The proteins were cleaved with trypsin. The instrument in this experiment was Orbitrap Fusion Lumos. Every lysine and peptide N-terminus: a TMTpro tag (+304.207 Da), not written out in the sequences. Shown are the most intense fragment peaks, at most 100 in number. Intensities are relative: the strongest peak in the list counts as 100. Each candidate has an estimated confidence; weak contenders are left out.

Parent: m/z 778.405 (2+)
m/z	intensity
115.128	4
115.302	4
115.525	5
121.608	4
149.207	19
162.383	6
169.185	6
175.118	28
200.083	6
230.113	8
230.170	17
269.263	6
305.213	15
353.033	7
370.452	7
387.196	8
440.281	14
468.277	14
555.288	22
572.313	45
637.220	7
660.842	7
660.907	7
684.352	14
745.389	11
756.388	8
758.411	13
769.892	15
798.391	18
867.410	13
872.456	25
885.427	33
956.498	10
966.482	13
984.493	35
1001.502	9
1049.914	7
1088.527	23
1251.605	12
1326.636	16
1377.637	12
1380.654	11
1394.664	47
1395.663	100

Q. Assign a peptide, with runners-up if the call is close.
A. YSENSVPATQR (prob. 99%)

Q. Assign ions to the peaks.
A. 175.118 y_1, 230.113 int. TQ, 305.213 whole tag, 387.196 y_3-17, 440.281 a_1, 468.277 b_1, 555.288 y_5-17, 572.313 y_5, 684.352 b_3, 758.411 y_7, 769.892 prec-17(2+), 798.391 b_4, 867.410 b_5-18, 872.456 y_8, 885.427 b_5, 956.498 a_6, 966.482 b_6-18, 984.493 b_6, 1001.502 y_9, 1088.527 y_10